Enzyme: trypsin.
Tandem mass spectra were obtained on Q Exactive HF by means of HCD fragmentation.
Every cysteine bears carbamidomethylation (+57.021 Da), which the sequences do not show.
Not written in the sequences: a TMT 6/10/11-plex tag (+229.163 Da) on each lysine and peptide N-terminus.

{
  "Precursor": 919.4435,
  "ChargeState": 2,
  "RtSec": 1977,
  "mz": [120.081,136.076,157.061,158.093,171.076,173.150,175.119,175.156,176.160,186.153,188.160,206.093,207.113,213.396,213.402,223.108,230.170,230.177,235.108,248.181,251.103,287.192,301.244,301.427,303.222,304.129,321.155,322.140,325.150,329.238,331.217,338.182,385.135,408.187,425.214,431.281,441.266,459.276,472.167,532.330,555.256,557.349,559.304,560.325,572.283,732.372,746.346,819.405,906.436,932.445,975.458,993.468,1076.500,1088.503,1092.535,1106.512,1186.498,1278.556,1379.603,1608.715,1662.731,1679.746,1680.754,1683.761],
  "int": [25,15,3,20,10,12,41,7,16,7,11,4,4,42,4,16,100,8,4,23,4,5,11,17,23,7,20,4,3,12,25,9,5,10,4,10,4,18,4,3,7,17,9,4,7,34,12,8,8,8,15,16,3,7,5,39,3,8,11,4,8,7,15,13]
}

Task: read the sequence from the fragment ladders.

For the precursor at m/z 919.4435 in charge state 2+, the neutral mass is 1836.872 Da.

For the y series, read from the C-terminus and start from water plus a proton (19.018):
y1 175.119: +156.101 = R
y2 338.182: +163.063 = Y
y3 425.214: +87.032 = S
y4 572.283: +147.069 = F
y6 746.346: +174.063 = maybe S + S
y? 932.445: +186.099 = possibly W, or S + V
y? 1106.512: +174.067 = maybe S + S
y? 1278.556: +172.044 = possibly D + G
y? 1379.603: +101.047 = T
Spacing between the final y ion and MH+: 458.28 = possibly Q + T, after taking off the terminal +229.16

b ions read from the N-terminal end; the starting point is a proton (1.007):
b1 331.217: +330.210 = T with the terminal +229.16
b2 459.276: +128.059 = Q
b3 560.325: +101.049 = T
b5 732.372: +172.047 = possibly D + G
b6 819.405: +87.033 = S
b7 906.436: +87.031 = S
b8 993.468: +87.032 = S
b9 1092.535: +99.067 = V

The steps fix TQT<gap 172.047>SSSV<gap 174.063>FSYR, where a mass stands for residues that they leave open.

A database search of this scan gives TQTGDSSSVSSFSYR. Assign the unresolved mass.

- GD: calculated 172.048, observed 172.047
- SS: calculated 174.064, observed 174.063
Its calculated mass is 1836.869 Da, and the precursor gives 1836.872.

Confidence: 99%
Fragment assignments:
120.081,Imm-F
136.076,Imm-Y
158.093,y1-NH3
175.119,y1
207.113,SF-CO internal
223.108,SY-CO internal
230.170,intact tag
235.108,SF internal
251.103,SY internal
303.222,a1
304.129,SSF-H2O internal
321.155,y2-NH3
322.140,SSF internal
331.217,b1
338.182,y2
408.187,y3-NH3
425.214,y3
431.281,a2
441.266,b2-H2O
459.276,b2
532.330,a3
555.256,y4-NH3
560.325,b3
572.283,y4
732.372,b5
746.346,y6
819.405,b6
906.436,b7
932.445,y8
975.458,b8-H2O
993.468,b8
1088.503,y10-H2O
1092.535,b9
1106.512,y10
1278.556,y12
1379.603,y13